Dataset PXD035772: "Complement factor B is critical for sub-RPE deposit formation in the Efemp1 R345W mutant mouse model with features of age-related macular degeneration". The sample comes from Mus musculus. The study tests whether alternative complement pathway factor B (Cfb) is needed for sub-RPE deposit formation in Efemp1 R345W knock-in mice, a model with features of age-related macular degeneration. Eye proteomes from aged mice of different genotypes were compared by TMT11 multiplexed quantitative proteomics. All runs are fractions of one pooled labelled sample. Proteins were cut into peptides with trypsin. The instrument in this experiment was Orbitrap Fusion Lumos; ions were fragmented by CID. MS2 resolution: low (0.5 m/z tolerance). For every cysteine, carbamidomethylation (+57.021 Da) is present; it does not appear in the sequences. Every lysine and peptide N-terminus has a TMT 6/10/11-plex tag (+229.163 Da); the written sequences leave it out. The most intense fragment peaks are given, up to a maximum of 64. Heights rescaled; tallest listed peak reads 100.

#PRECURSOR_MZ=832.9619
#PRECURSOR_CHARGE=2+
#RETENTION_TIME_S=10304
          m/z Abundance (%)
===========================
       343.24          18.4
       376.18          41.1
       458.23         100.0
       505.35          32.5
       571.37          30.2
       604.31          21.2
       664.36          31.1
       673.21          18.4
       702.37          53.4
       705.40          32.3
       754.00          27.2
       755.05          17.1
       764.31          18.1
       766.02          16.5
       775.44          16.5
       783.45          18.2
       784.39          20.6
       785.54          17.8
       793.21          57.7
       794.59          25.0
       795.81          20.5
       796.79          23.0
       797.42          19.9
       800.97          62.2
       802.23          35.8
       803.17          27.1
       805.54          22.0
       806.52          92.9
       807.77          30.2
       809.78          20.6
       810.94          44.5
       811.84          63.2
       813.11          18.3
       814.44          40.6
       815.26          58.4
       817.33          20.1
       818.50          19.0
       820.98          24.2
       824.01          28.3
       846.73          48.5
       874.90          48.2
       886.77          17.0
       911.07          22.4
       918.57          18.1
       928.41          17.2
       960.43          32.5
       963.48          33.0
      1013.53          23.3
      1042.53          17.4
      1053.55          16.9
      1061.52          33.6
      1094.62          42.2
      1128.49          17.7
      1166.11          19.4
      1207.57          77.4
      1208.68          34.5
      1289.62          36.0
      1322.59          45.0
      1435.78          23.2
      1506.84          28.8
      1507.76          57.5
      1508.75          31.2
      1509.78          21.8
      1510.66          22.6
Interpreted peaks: 343.24 b1, 376.18 y1, 458.23 b2, 505.35 y2, 571.37 b3, 604.31 y3, 702.37 b4, 705.40 y4, 817.33 y5-17, 824.01 prec-18^2, 960.43 b6, 963.48 y6, 1061.52 b7, 1094.62 y7, 1207.57 y8, 1208.68 y8+i, 1289.62 b9, 1322.59 y9
Best candidate: LDIMEETVEK (confidence 99%)
Modifications: only the fixed ones
Formula: C67[13C]8H127N13[15N]2O24S
Precursor mass error: -0.9 ppm
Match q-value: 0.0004
Protein's organism: Mus musculus
Observed mass: 1663.909 Da
Stretches of unproven order: none